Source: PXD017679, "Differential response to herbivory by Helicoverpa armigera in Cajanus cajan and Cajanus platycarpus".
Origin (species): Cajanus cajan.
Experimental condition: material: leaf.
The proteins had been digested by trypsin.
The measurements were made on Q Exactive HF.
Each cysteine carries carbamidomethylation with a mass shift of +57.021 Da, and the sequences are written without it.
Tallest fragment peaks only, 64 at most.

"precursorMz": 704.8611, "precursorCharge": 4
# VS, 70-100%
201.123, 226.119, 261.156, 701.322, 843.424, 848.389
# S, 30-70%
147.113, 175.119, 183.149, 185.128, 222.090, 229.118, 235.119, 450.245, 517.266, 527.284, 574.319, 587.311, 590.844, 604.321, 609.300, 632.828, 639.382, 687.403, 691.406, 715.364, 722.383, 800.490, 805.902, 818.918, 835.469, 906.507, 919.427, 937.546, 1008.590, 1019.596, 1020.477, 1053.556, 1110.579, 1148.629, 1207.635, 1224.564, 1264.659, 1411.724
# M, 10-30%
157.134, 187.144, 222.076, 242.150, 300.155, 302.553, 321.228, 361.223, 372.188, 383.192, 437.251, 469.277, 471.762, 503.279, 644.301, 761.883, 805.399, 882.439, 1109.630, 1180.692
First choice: KPISGGVPHCFPQFGPGPIQQHGFAR
Certainty: 0.99
Modifications: only the fixed ones; Molecular formula: C129H190N38O32S; Calculated monoisotopic mass: 2815.4129 Da; Matched intensity: 36%; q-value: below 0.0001; From protein: glucose-6-phosphate 1-epimerase (KK1_013090, A0A151TI94); Precursor neutral mass: 2815.415 Da; Residues the ladder does not order: K1-G5, G6-V7, P8-H9, P12-Q13, P18-I19, G23-A25
What each peak is: 175.119 = y1; 242.150 = b5++; 321.228 = b3-H2O; 437.251 = b9++; 450.245 = y4; 517.266 = b10++; 527.284 = y9++; 587.311 = y5; 604.321 = y11++; 632.828 = y12++; 639.382 = b7; 715.364 = y6; 761.883 = y14-NH3++; 805.399 = b15++; 805.902 = b15++ 13C; 818.918 = y15++; 843.424 = y7; 882.439 = b17++; 1053.556 = y9; 1110.579 = y10; 1207.635 = y11; 1264.659 = y12; 1411.724 = y13